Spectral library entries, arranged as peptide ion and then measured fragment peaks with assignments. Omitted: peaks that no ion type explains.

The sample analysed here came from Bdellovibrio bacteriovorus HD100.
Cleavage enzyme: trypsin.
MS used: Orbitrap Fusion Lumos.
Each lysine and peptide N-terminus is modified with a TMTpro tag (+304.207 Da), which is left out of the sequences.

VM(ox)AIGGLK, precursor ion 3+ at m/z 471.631
	305.214 388 (tag ion)
	404.283 209 (b1)
	451.319 999 (y1)
	551.318 238 (b2)
	558.359 51 (b3-CH4SO)
	594.360 65 (a3)
	621.424 65 (y3)
	622.355 329 (b3)
	678.446 255 (y4)
	849.484 38 (b6)
Chance of being right: 99%

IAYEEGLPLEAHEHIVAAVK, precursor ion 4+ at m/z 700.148
	136.075 136 (immonium Y)
	259.092 76 (int(EE))
	340.185 76 (int(PLE))
	418.297 272 (b1)
	451.319 793 (y1)
	489.334 600 (b2)
	548.281 90 (int(PLEAH))
	550.387 412 (y2)
	621.424 326 (y3)
	652.397 578 (b3)
	677.323 225 (int(PLEAHE))
	692.461 539 (y4)
	754.431 100 (y11++)
	781.439 538 (b4)
	791.529 375 (y5)
	859.497 585 (y13++)
	878.956 75 (b13++)
	904.613 140 (y6)
	910.481 177 (b5)
	947.485 113 (b14++)
	967.503 999 (b6)
	1041.672 130 (y7)
	1052.592 88 (a7)
	1080.585 234 (b7)
Chance of being right: 99%

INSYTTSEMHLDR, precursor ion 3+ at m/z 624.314
	136.075 600 (immonium Y)
	175.118 207 (y1)
	270.648 87 (y4++)
	290.145 83 (y2)
	390.303 62 (a1)
	391.684 73 (y6-H2O++)
	403.228 193 (y3)
	418.298 309 (b1)
	444.203 107 (y7++)
	532.340 529 (b2)
	540.287 278 (y4)
	591.377 165 (a3)
	601.361 284 (b3-H2O)
	619.372 999 (b3)
	671.327 373 (y5)
	754.442 120 (a4)
	782.435 248 (b4)
	800.371 200 (y6)
	883.485 62 (b5)
	887.402 455 (y7)
	988.448 459 (y8)
	1089.496 420 (y9)
Chance of being right: 99%